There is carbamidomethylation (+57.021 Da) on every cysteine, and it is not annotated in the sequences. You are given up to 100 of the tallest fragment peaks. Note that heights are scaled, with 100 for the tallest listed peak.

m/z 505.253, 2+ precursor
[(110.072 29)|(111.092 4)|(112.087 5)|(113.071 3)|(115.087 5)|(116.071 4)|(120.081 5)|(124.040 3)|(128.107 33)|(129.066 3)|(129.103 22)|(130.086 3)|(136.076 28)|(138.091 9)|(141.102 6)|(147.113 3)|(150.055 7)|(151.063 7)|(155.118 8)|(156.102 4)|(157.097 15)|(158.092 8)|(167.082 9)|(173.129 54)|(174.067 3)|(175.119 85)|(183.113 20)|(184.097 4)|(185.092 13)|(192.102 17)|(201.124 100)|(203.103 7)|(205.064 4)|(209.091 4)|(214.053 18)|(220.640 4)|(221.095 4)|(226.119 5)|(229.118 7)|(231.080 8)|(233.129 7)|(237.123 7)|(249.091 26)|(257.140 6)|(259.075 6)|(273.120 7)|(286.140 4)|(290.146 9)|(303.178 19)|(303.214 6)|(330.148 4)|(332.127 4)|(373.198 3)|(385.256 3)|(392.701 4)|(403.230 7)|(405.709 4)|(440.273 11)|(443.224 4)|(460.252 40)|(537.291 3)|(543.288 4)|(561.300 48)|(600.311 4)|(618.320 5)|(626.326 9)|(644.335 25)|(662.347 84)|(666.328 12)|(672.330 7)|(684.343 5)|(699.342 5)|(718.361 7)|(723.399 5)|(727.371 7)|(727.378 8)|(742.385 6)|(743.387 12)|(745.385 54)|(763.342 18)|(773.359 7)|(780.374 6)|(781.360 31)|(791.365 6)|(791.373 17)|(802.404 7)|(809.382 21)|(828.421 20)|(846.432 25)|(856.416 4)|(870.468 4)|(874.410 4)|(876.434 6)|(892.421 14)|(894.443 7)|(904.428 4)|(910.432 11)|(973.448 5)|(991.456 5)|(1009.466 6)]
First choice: VTM[+15.9949]TTGLDR
Certainty: high
Modified residues: oxidation on M3 | Cleavages seen: 8 of 8 | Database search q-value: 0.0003 | Stretches of unproven order: none
What each peak is: y1 175.119; y2 290.146; y3 403.230; y4 460.252; y5 561.300; y6 662.347; y7 809.382; y8 910.432; b2 201.124; y1-NH3 158.092; y2-NH3 273.120; y4-NH3 443.224; y5-H2O 543.288; y6-H2O 644.335; y7-CH4SO 745.385; y7-H2O 791.373; y8-CH4SO 846.432; y8-H2O 892.421; b2-H2O 183.113; b3-H2O 330.148; a2 173.129; internal TT-H2O 185.092; internal TT 203.103; internal TM[+15.9949]-CO 221.095; internal LD 229.118; internal TM[+15.9949]-H2O 231.080; internal TM[+15.9949] 249.091; internal GLD 286.140; imm. R-NH3 112.087

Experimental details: Species listed for the study: Spodoptera frugiperda and Trichoplusia ni. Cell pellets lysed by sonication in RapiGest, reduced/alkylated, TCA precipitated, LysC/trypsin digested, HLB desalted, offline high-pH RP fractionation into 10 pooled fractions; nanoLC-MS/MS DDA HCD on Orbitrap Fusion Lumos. Experimental condition: strain: Sf21; material: cells; extract: tryptic peptides, high pH reversed-phase prefractionated; method: MaxQuant Andromeda peak list, HCD FTMS. Cleavage enzyme: trypsin. Processing: isotope clusters collapsed and converted to charge 1; other peaks left as measured.